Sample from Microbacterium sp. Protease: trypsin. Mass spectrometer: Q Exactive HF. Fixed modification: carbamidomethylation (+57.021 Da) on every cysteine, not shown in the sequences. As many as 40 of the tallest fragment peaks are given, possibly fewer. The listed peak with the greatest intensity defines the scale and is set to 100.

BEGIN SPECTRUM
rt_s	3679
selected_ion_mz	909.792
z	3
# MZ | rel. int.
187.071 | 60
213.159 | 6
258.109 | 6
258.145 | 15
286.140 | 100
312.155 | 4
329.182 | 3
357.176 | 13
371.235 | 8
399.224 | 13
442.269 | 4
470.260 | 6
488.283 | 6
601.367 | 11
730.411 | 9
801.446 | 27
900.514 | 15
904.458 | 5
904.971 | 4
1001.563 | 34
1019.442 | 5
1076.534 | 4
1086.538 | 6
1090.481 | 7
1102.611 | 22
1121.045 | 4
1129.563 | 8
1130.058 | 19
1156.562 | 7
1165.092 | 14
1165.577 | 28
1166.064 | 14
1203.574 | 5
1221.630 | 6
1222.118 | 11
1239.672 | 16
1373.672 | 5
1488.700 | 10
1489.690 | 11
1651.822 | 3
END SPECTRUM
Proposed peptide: GEVIASTFDRPAEDHTTVAELAIER (99%)
Mods: none | Matched intensity: 73% | Bond coverage: 14 of 24 | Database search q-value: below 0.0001 | Precursor neutral mass: 2726.354 Da | Order not shown by the fragments: G1-E2, S6-R10, P11-E13, A22-R25
Labelled peaks: [(187.071, "b2"), (213.159, "int(VI)"), (258.145, "a3"), (286.140, "b3"), (399.224, "b4"), (442.269, "a5"), (470.260, "b5"), (488.283, "y4"), (601.367, "y5"), (730.411, "y6"), (801.446, "y7"), (900.514, "y8"), (1001.563, "y9"), (1076.534, "b10"), (1102.611, "y10"), (1121.045, "y20-NH3++"), (1129.563, "y20++"), (1130.058, "y20++ isotope"), (1156.562, "b11-NH3"), (1239.672, "y11"), (1373.672, "b13"), (1488.700, "b14"), (1651.822, "y15")]